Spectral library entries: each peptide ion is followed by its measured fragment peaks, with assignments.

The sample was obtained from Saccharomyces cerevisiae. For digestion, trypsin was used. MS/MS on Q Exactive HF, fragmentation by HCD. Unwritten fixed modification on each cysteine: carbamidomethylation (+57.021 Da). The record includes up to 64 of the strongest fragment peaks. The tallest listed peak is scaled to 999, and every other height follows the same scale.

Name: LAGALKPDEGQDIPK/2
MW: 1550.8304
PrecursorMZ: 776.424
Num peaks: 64
129.102 603 y1-18
136.076 77
147.113 181 y1
169.134 86
175.119 103
185.129 95 b2
197.129 185
201.124 98 internal-DI-28
203.140 128
214.119 91
215.139 87
226.155 180 y2-18
229.117 94 internal-DI
230.113 425
230.149 78
235.143 78
242.148 207 b3
242.184 149
244.166 999 y2
263.139 75
285.191 198 a4
313.187 498 b4
333.194 106
355.161 137
357.253 91 y3
362.208 189
373.171 134
381.253 77
398.276 204 a5
426.272 201 b5
444.228 167
513.228 85
531.246 119
541.239 106
554.368 87 b6
555.278 72 y10-17(2+)
559.252 122
563.792 74 y10(2+)
576.279 528
598.304 83 b12(2+)
602.305 90
629.343 83
630.308 95
642.233 201 internal-PDEGQD
684.361 77 y13(2+)
727.326 73
755.317 163
758.365 87
767.403 98
770.318 78
786.402 93 y7
883.419 185 y8-18
998.480 887 y9
1011.473 114
1012.495 530
1107.629 74
1108.635 262
1124.560 68
1126.575 200 y10
1156.560 70
1157.557 169
1195.596 357 b12
1239.656 85 y11
1308.682 312 b13
Est. probability: 99%